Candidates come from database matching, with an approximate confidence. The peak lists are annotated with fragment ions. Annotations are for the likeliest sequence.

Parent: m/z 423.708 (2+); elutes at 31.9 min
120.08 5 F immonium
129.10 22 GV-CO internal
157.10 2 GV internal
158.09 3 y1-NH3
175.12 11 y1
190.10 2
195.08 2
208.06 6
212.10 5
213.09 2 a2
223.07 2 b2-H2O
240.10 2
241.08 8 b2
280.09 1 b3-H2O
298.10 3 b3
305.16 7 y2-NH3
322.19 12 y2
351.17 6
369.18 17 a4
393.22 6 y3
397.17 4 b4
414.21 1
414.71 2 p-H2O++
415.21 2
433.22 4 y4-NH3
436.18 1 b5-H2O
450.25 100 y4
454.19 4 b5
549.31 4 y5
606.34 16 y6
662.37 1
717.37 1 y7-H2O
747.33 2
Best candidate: [Gln->pyro-Glu]-QEGVGAFR
Est. probability: 99%
Monoisotopic mass: 845.4032 Da
Bonds covered: 6 of 7
Order taken from the database: Q1-E2

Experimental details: Species: Homo sapiens. The digestion used trypsin. The fragments were produced by HCD.